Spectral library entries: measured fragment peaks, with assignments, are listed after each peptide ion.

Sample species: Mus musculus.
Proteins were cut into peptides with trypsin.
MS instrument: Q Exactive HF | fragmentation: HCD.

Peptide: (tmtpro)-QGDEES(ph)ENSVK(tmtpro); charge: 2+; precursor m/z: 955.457
-----
175.119=12%
230.171=25%
233.181=11%
248.194=11%
301.557=13%
301.569=9%
305.215=29% "cleaved tag"
322.242=10%
323.225=8%
388.288=16%
405.279=14% "a1"
433.274=41% "b1"
451.321=100% "y1"
472.831=8%
490.295=11% "b2"
493.315=27%
542.304=17%
550.389=14% "y2"
605.322=63% "b3"
637.423=14% "y3"
706.371=7% "a4"
734.365=24% "b4"
751.465=15% "y4"
835.412=9% "a5"
863.407=17% "b5"
906.470=26% "precursor-H3PO4++"
915.476=9%
932.429=10% "b6-H3PO4"
949.529=11% "y6-H3PO4"
1061.471=14% "b7-H3PO4"
1175.515=12% "b8-H3PO4"
1262.545=9% "b9-H3PO4"
1361.617=10% "b10-H3PO4"
1379.653=9% "y10-H3PO4"
1650.790=8%
1651.793=15%
1654.799=8%
1655.808=9%
1656.814=12%
1657.811=15%
-----
Match confidence: 99%

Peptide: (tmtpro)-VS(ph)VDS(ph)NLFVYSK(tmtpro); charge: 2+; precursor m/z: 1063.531
-----
120.081=10% "imm F"
138.055=11%
230.171=47%
233.181=12%
248.195=11%
301.560=27%
305.215=77% "cleaved tag"
323.226=10%
348.257=12%
376.288=59% "a1"
388.289=23%
404.283=86% "b1"
451.321=76% "y1"
473.305=67% "b2-H3PO4"
491.315=12%
538.353=92% "y2"
544.379=18%
572.374=38% "b3-H3PO4"
580.273=10%
683.406=10% "y3-H2O"
687.401=71% "b4-H3PO4"
701.417=100% "y3"
756.422=19%
800.486=37% "y4"
870.466=27%
888.477=12%
947.554=30% "y5"
955.556=20%
965.552=22%
974.559=13%
983.551=20%
1001.562=12%
1102.625=13%
1130.618=33%
1148.630=12%
1229.686=23%
1247.697=11%
1392.745=9%
1769.965=11%
1774.975=10%
-----
Match confidence: 98%

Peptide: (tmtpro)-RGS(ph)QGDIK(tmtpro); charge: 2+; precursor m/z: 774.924
-----
230.171=17%
233.181=10%
301.561=12%
304.878=17%
305.215=22% "cleaved tag"
348.257=6%
388.288=13%
419.294=17%
451.321=30% "y1"
461.317=22% "b1"
518.338=9% "b2"
535.365=22%
564.405=40% "y2"
587.359=28% "b3-H3PO4"
711.938=10%
715.418=8% "b4-H3PO4"
716.931=7%
717.423=16%
725.936=100% "precursor-H3PO4++"
734.942=33%
790.448=7%
815.483=6%
870.441=11%
887.467=77% "b6-H3PO4"
905.478=44%
1018.561=13%
1035.589=14%
1272.706=12%
1276.716=7%
1277.722=8%
1278.724=12%
1289.729=35%
1290.729=40%
1293.740=20%
1294.743=26%
1295.746=39%
1307.739=8%
1308.740=9%
1312.752=6%
1313.756=7%
-----
Match confidence: 99%

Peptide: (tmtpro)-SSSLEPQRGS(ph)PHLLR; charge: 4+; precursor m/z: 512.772
-----
158.093=9% "y1-NH3"
175.119=56% "y1"
177.112=11%
212.678=11%
212.684=46%
235.119=17% "internal PH"
269.677=17% "y4++"
288.203=15% "y2"
301.560=20%
305.215=10% "cleaved tag"
336.894=8%
357.694=8%
362.931=10%
371.691=11%
372.901=12%
374.888=10%
381.556=8%
392.247=30% "b1"
401.287=36% "y3"
416.258=28%
428.234=8%
451.320=7%
461.268=19% "b2-H2O"
479.279=25% "b2"
508.263=34% "y8++"
537.302=19%
538.318=24% "a3"
538.344=14% "y4"
548.301=47% "b3-H2O"
562.825=9%
566.311=100% "b3"
571.831=45% "y10-H3PO4++"
580.836=26%
635.399=36% "y5"
636.353=9% "y11-H3PO4++"
636.854=10% "y11-H3PO4++ iso1"
651.400=12% "a4"
661.384=9% "b4-H2O"
679.396=29% "b4"
761.443=8% "y7-H3PO4"
-----
Match confidence: 99%